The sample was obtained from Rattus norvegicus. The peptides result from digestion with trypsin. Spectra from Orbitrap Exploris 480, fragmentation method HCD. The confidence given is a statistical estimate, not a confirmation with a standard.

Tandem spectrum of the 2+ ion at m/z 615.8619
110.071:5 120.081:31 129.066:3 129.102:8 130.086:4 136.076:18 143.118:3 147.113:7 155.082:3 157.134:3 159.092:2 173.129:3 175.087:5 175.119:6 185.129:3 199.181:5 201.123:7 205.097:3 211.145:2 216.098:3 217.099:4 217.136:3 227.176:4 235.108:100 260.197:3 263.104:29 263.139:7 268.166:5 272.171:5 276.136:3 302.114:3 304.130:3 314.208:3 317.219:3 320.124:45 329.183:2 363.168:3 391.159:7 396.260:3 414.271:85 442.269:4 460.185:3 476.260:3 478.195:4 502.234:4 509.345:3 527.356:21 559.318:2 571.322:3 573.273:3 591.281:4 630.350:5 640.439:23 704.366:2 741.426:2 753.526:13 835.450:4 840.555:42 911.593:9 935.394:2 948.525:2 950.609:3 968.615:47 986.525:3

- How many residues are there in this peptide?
  Its length is 12 residues.

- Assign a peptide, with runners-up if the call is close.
  DFGASLLLPGLK
Estimated probability: 0.99

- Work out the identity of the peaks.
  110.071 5 n/a
120.081 31 imm(F)
129.066 3 internal GA
129.102 8 y1-H2O
130.086 4 y1-NH3
136.076 18 n/a
143.118 3 n/a
147.113 7 y1
155.082 3 internal PG
157.134 3 n/a
159.092 2 n/a
173.129 3 internal SL-CO
175.087 5 n/a
175.119 6 n/a
185.129 3 n/a
199.181 5 internal LL-CO
201.123 7 internal SL
205.097 3 internal FG
211.145 2 internal LP
216.098 3 internal GAS
217.099 4 n/a
217.136 3 n/a
227.176 4 internal LL
235.108 100 a2
260.197 3 y2
263.104 29 b2
263.139 7 n/a
268.166 5 internal LPG
272.171 5 n/a
276.136 3 internal FGA
302.114 3 b3-H2O
304.130 3 n/a
314.208 3 internal SLL
317.219 3 y3
320.124 45 b3
329.183 2 internal GASL
363.168 3 a4
391.159 7 b4
396.260 3 y4-H2O
414.271 85 y4
442.269 4 n/a
460.185 3 b5-H2O
476.260 3 n/a
478.195 4 b5
502.234 4 n/a
509.345 3 n/a
527.356 21 y5
559.318 2 n/a
571.322 3 n/a
573.273 3 b6-H2O
591.281 4 b6
630.350 5 n/a
640.439 23 y6
704.366 2 b7
741.426 2 n/a
753.526 13 y7
835.450 4 n/a
840.555 42 y8
911.593 9 y9
935.394 2 n/a
948.525 2 n/a
950.609 3 y10-H2O
968.615 47 y10
986.525 3 n/a

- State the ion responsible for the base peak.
  At m/z 235.108: a2, corresponding to the first 2 residues (DF), charge 1+, minus CO.